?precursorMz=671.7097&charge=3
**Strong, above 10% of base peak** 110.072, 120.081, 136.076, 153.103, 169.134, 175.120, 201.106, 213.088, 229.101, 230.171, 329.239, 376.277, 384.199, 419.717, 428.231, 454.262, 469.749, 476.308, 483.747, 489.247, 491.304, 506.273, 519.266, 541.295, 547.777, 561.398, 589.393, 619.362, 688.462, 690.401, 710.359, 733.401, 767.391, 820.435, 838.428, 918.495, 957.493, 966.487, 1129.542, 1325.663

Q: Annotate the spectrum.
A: 110.072 immonium H, 120.081 immonium F, 175.120 y(1), 230.171 tag ion, 329.239 b(1), 476.308 b(2), 489.247 y(4)-NH3, 506.273 y(4), 561.398 a(3), 589.393 b(3), 619.362 y(5), 688.462 b(4), 733.401 y(6), 820.435 y(7), 957.493 y(8), 1129.542 y(10), 1325.663 y(12)

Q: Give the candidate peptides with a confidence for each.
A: [+229.1629]-VFIVPVGN[+0.9840]HSNIPFSR
Probability correct: 99%
Could also be: none

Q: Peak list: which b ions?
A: b1, b2, b3 and b4.

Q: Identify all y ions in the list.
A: y1, y4, y5, y6, y7, y8, y10 and y12.